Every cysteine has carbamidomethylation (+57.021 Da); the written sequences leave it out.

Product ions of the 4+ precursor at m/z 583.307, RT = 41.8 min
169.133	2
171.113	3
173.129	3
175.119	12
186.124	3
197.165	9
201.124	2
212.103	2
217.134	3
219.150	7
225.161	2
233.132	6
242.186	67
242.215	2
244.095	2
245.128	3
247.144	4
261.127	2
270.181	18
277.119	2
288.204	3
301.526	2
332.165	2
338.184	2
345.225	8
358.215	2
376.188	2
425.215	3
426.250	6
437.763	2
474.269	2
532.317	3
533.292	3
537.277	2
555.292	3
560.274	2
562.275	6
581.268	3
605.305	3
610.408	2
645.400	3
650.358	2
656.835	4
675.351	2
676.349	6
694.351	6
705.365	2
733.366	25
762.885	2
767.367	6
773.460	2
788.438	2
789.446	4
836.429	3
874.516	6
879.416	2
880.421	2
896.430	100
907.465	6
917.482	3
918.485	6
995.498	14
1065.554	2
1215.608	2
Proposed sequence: SIHENLLGGPPPTHLPDEPGPR
How sure: 90%
Formula: C103H160N30O32 | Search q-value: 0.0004 | Taxon: Streptomyces peucetius | Observed mass: 2329.199 Da
Labelled peaks: y1 +R at 175.119, y4 +PGP at 426.250, y5 +E at 555.292, y7 +PD at 767.367, y11 at 1215.608, y12++ +P at 656.835, y13++ +P at 705.365, y20++ at 1065.554, b2 +SI at 201.124, b3 +H at 338.184, b5 +EN at 581.268, b6 +L at 694.351, y5-H2O at 537.277, b6-H2O at 676.349, a2 at 173.129
Likely interfering peptide: VFELIHSYR (2+, m/z 582.32): b2 at 247.144, b3 at 376.188, y3 at 425.215, y4 at 562.275, y6 at 788.438, y7 at 917.482

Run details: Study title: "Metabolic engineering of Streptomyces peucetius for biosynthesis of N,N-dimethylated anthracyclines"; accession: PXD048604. Organism(s): Streptomyces peucetius subsp. caesius. Digest: trypsin. MS instrument: Q Exactive HF | fragmentation: HCD.